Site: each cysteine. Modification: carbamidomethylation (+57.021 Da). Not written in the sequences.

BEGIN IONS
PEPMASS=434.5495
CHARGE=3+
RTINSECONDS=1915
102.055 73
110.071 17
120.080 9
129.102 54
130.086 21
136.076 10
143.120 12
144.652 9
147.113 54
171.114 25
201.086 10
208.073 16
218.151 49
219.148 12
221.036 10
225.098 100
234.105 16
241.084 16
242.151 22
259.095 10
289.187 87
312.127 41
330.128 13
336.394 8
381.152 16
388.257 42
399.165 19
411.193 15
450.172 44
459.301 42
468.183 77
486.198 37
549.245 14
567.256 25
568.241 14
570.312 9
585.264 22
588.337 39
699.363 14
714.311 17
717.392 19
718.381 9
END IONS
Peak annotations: y1 +K (147.113), y2 +A (218.151), y3 +A (289.187), y4 +V (388.257), y5 +A (459.301), y6 +E (588.337), b2 +SH (225.098), b3 +S (312.127), b4 +S (399.165), b5 +S (486.198), b6 +V (585.264), b7 +E (714.311), y1-H2O (129.102), y1-NH3 (130.086), y7-H2O (699.363), b4-H2O (381.152), b5-H2O (468.183), b6-H2O (567.256), AV-CO internal (143.120), AV internal (171.114), EA internal (201.086), EE-H2O internal (241.084), AVA internal (242.151), EE internal (259.095), EEA internal (330.128), E immonium (102.055), H immonium (110.071)
Proposed peptides:
  SHSSSVEEAVAAK | 99%
Modified residues: none
Chemical formula: C53H88N16O22
Monoisotopic mass: 1300.6259 Da
Matched intensity: 82%
Backbone bonds with an ion: 11 of 12
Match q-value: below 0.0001
Source protein: Translation initiation factor IF-2 (infB, Q97S57)
Organism: Streptococcus pneumoniae
Stretches of unproven order: S1-H2

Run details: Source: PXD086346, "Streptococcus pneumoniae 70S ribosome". Sample species: Streptococcus pneumoniae TIGR4. Sample details: strain: TIGR4; material: purified 70S ribosome; extract: in-gel trypsin digest, three gel slices. Digestion was done with trypsin. Data acquired on Q Exactive HF.